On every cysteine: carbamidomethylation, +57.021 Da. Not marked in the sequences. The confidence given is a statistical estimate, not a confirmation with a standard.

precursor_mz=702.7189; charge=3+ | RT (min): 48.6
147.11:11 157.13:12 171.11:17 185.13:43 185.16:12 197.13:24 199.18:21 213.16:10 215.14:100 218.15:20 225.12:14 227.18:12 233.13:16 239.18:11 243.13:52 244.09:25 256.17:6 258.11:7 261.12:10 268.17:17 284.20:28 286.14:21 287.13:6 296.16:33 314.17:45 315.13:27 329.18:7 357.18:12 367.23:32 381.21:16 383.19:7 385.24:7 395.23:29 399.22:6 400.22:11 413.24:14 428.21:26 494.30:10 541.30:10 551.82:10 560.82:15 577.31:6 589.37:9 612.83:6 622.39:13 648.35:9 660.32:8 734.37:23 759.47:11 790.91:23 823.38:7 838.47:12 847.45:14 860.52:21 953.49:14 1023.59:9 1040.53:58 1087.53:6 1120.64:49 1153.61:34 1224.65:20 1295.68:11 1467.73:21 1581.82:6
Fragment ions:
147.11 → y1+
218.15 → y2+
381.21 → y3+
494.30 → y4+
622.39 → y5+
838.47 → y7+
953.49 → y8+
1040.53 → y9+
1153.61 → y10+
577.31 → y10++
1224.65 → y11+
612.83 → y11++
1295.68 → y12+
648.35 → y12++
1467.73 → y14+
734.37 → y14++
790.91 → y15++
847.45 → y16++
243.13 → b2+
314.17 → b3+
413.24 → b4+
225.12 → b2-H2O+
296.16 → b3-H2O+
395.23 → b4-H2O+
215.14 → a2+
385.24 → a4+
171.11 → internal AV
185.16 → internal VI-CO
199.18 → internal IL-CO
213.16 → internal VI
227.18 → internal IL
244.09 → internal GDA
256.17 → internal AAL
258.11 → internal DAA
286.14 → internal LGD
315.13 → internal GDAA
357.18 → internal LGDA
399.22 → internal ILGD
Best hit: ELAVILGDAALSDTDKLYAK
Match confidence: 0.99
PTMs: none
Error: +4.4 ppm
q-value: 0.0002
Organism: Acetivibrio thermocellus
Measured neutral mass: 2105.135 Da
Order taken from the database: E1-L2, G7-D8, T14-D15
Probable co-eluting peptide: IAVPYTGIILSTR (2+), giving b2+ 185.13, b3+ 284.20, y5+ 589.37, y7+ 759.47, y8+ 860.52, y10+ 1120.64

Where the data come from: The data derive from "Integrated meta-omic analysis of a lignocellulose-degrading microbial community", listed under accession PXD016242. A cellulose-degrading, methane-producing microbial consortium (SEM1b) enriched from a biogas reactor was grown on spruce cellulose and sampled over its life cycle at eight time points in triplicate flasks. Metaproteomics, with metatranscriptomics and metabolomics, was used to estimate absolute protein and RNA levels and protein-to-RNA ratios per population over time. Digestion enzyme: trypsin. The instrument in this experiment was Q Exactive; ions were fragmented by HCD.